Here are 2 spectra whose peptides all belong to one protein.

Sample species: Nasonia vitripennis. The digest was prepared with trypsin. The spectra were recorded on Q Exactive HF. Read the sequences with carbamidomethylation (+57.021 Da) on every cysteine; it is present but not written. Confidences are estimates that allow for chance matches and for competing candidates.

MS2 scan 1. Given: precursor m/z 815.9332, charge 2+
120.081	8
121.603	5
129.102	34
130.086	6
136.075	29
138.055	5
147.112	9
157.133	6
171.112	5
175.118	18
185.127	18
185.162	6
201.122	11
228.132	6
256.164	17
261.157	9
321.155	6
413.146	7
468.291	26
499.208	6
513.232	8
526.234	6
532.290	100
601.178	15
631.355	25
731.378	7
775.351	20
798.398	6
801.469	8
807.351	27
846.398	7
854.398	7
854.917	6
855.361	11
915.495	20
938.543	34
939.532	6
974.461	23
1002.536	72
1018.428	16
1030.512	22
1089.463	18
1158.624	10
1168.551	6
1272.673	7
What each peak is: {"175.118": "y1", "201.122": "b2", "468.291": "y4-CH4SO", "513.232": "b6-NH3", "532.290": "y4", "631.355": "y5", "801.469": "y7", "915.495": "y8", "938.543": "y9-CH4SO", "1002.536": "y9", "1158.624": "y11", "1272.673": "y12"}
Peptide candidates: {"ISGTNGVSNGLVPM[+15.9949]IR": "99%"}

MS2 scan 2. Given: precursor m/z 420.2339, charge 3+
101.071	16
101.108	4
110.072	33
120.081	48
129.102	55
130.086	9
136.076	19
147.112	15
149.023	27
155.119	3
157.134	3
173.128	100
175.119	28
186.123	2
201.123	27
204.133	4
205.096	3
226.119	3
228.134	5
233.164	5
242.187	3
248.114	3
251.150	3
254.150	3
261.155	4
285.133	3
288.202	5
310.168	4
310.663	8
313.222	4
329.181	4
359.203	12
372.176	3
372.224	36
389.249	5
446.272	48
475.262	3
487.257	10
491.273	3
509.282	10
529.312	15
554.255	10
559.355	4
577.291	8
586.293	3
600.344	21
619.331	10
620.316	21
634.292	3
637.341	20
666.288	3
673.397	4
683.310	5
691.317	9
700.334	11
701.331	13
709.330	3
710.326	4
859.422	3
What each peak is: {"101.071": "immonium Q", "101.108": "a1", "175.119": "y1", "186.123": "y3-H2O++", "288.202": "y2", "372.224": "y3-NH3", "389.249": "y3", "446.272": "y4", "559.355": "y5", "586.293": "b5", "673.397": "y6", "683.310": "b6-NH3", "700.334": "b6"}
Peptide candidates: {"KSNQQNLGTIR": "99%"}

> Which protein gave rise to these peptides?
Ribonucleoside-diphosphate reductase (A0A7M7PXA7).

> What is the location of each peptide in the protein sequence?
ISGTNGVSNGLVPMIR (268-283), KSNQQNLGTIR (420-430).

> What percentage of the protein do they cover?
27 of 806 residues; coverage 3%.